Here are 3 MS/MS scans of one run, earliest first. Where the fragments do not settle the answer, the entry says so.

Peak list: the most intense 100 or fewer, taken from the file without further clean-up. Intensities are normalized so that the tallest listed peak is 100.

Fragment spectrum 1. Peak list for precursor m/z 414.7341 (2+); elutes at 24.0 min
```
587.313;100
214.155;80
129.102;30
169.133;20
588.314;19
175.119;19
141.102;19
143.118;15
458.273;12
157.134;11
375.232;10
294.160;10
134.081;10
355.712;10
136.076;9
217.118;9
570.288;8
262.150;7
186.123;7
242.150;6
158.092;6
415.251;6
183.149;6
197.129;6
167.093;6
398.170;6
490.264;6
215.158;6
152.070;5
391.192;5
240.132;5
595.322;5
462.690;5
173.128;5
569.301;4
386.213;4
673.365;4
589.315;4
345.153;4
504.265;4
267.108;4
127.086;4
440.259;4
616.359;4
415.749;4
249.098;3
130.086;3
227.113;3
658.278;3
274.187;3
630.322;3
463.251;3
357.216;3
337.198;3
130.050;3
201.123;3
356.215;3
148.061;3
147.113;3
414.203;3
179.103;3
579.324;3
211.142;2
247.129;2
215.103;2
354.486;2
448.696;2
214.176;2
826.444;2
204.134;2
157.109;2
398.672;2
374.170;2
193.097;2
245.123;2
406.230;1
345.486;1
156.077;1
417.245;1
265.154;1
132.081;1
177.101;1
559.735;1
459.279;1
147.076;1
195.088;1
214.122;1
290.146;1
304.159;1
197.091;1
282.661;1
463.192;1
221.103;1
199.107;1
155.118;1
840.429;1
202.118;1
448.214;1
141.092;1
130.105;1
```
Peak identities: no assignments
Assignment: none found

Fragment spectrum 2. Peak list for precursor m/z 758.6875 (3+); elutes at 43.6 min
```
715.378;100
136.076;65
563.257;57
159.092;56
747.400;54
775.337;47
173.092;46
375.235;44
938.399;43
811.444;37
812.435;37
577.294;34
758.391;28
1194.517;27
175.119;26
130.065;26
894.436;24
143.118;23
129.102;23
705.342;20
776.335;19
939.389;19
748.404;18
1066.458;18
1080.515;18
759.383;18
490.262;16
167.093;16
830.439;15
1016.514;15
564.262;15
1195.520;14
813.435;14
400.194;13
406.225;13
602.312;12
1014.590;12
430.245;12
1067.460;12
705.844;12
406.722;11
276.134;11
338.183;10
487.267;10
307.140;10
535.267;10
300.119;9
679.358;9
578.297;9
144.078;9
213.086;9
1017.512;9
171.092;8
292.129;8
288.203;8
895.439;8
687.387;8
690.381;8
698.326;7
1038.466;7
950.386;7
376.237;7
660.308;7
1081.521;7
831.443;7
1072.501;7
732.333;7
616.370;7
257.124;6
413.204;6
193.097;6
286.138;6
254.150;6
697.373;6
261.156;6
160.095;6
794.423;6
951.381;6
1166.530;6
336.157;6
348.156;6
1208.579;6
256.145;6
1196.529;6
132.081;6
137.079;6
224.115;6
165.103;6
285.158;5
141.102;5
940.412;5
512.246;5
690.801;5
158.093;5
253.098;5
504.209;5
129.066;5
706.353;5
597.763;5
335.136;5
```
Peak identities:
  136.076 imm. Y
  137.079 imm. Y isotope
  158.093 y(1)-NH3
  159.092 imm. W
  160.095 imm. W isotope
  175.119 y(1)
  213.086 internal PD
  257.124 internal QQ
  288.203 y(2)
  292.129 internal YQ
  375.235 y(3)
  376.237 y(3) isotope
  400.194 b(3)
  490.262 y(4)
  504.209 internal PDYQ
  563.257 b(4)
  564.262 b(4) isotope
  577.294 y(5)
  578.297 y(5) isotope
  597.763 b(9)^2+
  660.308 b(5)
  690.381 y(6)
  690.801 b(10)^2+
  747.400 y(7)
  748.404 y(7) isotope
  775.337 b(6)
  776.335 b(6) isotope
  830.439 y(8)-CH4SO
  831.443 y(8)-CH4SO isotope
  894.436 y(8)
  895.439 y(8) isotope
  938.399 b(7)
  1016.514 y(9)-CH4SO
  1017.512 y(9)-CH4SO isotope
  1038.466 a(8)
  1066.458 b(8)
  1067.460 b(8) isotope
  1080.515 y(9)
  1081.521 y(9) isotope
  1166.530 a(9)
  1194.517 b(9)
  1195.520 b(9) isotope
  1196.529 b(9) 2nd isotope
  1208.579 y(10)
Assignment: [Carbamidomethyl]-RGEYPDYQQWM[Oxidation]GLSDSIR
ID confidence: 45%
Lower-ranked matches: RGE[Carbamidomethyl]YPDYQQWM[Oxidation]GLSDSIR (prob. 20%)

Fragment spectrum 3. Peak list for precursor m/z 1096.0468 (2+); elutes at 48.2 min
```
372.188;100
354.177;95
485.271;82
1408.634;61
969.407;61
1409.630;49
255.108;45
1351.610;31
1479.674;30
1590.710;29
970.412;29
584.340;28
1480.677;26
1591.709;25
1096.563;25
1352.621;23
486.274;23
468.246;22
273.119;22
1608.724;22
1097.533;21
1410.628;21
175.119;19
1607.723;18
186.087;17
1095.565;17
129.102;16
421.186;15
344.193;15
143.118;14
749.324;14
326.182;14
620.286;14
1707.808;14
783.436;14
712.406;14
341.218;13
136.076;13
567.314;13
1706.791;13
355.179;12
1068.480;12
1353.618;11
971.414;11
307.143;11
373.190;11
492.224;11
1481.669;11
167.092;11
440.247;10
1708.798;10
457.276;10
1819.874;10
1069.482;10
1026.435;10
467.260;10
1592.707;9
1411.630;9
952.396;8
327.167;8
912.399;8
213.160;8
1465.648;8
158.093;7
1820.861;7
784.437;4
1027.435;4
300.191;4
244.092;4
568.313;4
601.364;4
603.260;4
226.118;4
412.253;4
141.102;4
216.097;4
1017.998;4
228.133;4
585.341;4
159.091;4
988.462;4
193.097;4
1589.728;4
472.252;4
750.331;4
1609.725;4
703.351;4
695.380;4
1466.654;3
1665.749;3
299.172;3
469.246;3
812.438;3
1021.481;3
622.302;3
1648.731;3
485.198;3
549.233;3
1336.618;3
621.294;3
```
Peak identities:
  129.102 y(1)-H2O
  136.076 imm. Y
  158.093 a(2)
  159.091 imm. W
  186.087 b(2)
  213.160 internal VL
  226.118 internal AGP
  228.133 internal VQ
  255.108 b(3)-H2O
  273.119 b(3)
  299.172 internal VQA
  300.191 internal SVL
  307.143 y(2)
  341.218 internal LVQ
  344.193 a(4)
  354.177 b(4)-H2O
  355.179 b(4)-H2O isotope
  372.188 b(4)
  373.190 b(4) isotope
  412.253 internal LVQA
  421.186 y(3)
  457.276 a(5)
  467.260 b(5)-H2O
  485.271 b(5)
  486.274 b(5) isotope
  492.224 y(4)
  584.340 b(6)
  585.341 b(6) isotope
  603.260 y(5)-NH3
  620.286 y(5)
  621.294 y(5) isotope
  712.406 b(7)
  749.324 y(6)
  750.331 y(6) isotope
  783.436 b(8)
  784.437 b(8) isotope
  969.407 y(8)
  970.412 y(8) isotope
  971.414 y(8) 2nd isotope
  1068.480 y(9)
  1069.482 y(9) isotope
  1351.610 y(11)
  1352.621 y(11) isotope
  1353.618 y(11) 2nd isotope
  1408.634 y(12)
  1409.630 y(12) isotope
  1410.628 y(12) 2nd isotope
  1411.630 y(12) 3rd isotope
  1479.674 y(13)
  1480.677 y(13) isotope
  1481.669 y(13) 2nd isotope
  1589.728 y(14)-H2O
  1590.710 y(14)-NH3
  1591.709 y(14)-NH3 isotope
  1592.707 y(14)-NH3 2nd isotope
  1607.723 y(14)
  1608.724 y(14) isotope
  1609.725 y(14) 2nd isotope
  1706.791 y(15)
  1707.808 y(15) isotope
  1708.798 y(15) 2nd isotope
  1819.874 y(16)
Assignment: [Carbamidomethyl]-AGSVLVQAGPWVGYEQANC[Carbamidomethyl]K
ID confidence: 55%

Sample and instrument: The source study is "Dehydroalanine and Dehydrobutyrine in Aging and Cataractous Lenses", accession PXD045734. Derived from Homo sapiens. Enzyme: trypsin. Spectra were recorded on Q Exactive using HCD fragmentation.